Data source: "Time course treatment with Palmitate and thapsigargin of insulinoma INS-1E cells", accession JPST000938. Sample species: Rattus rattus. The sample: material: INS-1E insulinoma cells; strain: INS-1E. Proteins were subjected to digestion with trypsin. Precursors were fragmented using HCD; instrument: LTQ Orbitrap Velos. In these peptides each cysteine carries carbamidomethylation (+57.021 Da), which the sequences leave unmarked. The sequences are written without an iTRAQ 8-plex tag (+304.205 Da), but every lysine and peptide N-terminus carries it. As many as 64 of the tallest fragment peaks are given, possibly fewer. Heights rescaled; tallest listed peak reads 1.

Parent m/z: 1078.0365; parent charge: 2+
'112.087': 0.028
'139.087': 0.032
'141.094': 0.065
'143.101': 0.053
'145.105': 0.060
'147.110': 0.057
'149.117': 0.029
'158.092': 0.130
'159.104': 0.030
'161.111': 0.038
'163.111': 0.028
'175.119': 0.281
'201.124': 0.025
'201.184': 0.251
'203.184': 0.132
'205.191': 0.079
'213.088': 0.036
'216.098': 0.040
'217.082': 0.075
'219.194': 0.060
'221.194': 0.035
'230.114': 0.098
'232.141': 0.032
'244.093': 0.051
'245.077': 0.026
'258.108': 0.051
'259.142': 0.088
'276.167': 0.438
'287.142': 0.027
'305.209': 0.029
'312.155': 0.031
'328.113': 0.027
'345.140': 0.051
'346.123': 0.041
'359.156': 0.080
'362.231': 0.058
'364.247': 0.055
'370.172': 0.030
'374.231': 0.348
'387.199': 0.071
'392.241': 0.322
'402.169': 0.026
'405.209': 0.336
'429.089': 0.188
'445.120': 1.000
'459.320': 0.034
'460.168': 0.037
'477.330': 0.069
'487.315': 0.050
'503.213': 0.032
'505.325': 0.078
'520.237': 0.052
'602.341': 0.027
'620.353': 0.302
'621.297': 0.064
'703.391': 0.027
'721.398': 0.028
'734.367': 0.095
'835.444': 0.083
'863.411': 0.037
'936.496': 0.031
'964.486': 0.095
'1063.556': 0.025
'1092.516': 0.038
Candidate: SLDTNEVTQEITDETR
Conf.: very high, 99%
Precursor error: -0.5 ppm; Intensity explained: 55%; Backbone bonds with an ion: 13 of 15; Neutral mass: 2154.058 Da; Order not shown by the fragments: T8-Q9, I11-T12
Fragment annotation: 112.087 immonium R-NH3 | 158.092 y1-NH3 | 175.119 y1 | 201.124 internal VT | 216.098 internal TN | 217.082 internal DT | 230.114 internal TQ | 244.093 internal NE | 245.077 internal DE | 258.108 internal QE | 259.142 y2-NH3 | 276.167 y2 | 305.209 tag ion | 328.113 internal TDE-H2O | 345.140 internal TNE | 346.123 internal TDE | 359.156 internal TQE | 364.247 a1 | 387.199 y3-H2O | 392.241 b1 | 405.209 y3 | 460.168 internal DTNE | 477.330 a2 | 487.315 b2-H2O | 503.213 y4-NH3 | 505.325 b2 | 520.237 y4 | 602.341 b3-H2O | 620.353 b3 | 703.391 b4-H2O | 721.398 b4 | 734.367 y6 | 835.444 b5 | 863.411 y7 | 936.496 a6 | 964.486 b6 | 1063.556 b7 | 1092.516 y9